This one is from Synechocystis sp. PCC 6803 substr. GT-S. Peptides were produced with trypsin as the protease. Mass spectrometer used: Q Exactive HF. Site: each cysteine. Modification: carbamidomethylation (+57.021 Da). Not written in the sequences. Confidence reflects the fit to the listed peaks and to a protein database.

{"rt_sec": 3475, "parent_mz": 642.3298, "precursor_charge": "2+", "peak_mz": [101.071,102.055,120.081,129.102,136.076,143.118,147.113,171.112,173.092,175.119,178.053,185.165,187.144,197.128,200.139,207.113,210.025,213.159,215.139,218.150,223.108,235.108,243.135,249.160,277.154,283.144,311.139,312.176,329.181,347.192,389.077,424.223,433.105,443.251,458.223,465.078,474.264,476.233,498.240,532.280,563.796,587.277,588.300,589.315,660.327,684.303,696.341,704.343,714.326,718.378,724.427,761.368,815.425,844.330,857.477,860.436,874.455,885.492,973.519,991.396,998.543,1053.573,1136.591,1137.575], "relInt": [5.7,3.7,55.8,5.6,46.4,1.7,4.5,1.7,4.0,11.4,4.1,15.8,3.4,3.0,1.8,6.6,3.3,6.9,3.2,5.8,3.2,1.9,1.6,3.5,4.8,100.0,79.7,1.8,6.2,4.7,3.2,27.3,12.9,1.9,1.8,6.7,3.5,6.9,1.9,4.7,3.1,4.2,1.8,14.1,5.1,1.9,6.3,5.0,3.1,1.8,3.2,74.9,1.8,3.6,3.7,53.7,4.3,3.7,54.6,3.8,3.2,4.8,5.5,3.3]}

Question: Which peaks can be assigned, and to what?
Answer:
- y1, 147.113
- y2, 218.150
- y3, 347.192
- y4, 476.233
- y5, 589.315
- y6, 704.343
- y7, 761.368
- y8, 860.436
- y9, 973.519
- y10, 1136.591
- b2, 311.139
- b3, 424.223
- y1-H2O, 129.102
- y2-H2O, 200.139
- y3-H2O, 329.181
- y4-H2O, 458.223
- a2, 283.144
- int LV-CO, 185.165
- int LV, 213.159
- int IE-CO, 215.139
- int IE, 243.135
- int YL-CO, 249.160
- int YL, 277.154
- Imm-E, 102.055
- Imm-F, 120.081
- Imm-Y, 136.076

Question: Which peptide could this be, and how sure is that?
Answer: FYLVGDIEEAK
Confidence: secure, 99%
Alternative assignments: none in contention

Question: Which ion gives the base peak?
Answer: m/z 283.144 is identified as a2, representing the first 2 residues (FY), charge 1+, minus CO.